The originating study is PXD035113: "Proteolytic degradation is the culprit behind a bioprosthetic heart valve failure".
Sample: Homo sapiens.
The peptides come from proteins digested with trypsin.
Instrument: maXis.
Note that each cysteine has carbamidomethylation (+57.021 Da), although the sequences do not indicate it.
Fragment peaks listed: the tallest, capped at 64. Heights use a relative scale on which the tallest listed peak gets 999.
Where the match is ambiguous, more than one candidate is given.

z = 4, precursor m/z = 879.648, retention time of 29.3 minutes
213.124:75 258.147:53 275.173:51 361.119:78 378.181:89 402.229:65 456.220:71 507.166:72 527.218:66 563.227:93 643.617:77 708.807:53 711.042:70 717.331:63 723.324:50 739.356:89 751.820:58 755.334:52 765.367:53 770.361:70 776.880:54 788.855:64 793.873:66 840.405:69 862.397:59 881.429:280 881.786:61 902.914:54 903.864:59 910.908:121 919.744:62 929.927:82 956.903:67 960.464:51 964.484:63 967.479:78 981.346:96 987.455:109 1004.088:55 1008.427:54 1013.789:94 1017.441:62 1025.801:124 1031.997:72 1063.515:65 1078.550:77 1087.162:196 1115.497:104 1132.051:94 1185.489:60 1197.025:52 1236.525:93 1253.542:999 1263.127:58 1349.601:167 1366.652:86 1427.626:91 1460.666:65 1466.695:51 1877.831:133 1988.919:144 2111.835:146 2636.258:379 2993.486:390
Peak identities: y(4) at 456.220, y(6) +PW at 739.356, y(11) at 1253.542, y(18) at 1988.919, b(3) +SAV at 258.147, y(11)-NH3 at 1236.525, b(14)-H2O^2 at 755.334, b(17)-H2O^2 at 929.927, b(19)-NH3^2 at 1017.441, int(CAE) at 361.119
Candidate peptides:
1. SAVQGPPERDLCGCYSVSSVLPGCAEPWN(+0.98)HGK	50%
2. other	50%
Precursor neutral mass: 3514.563 Da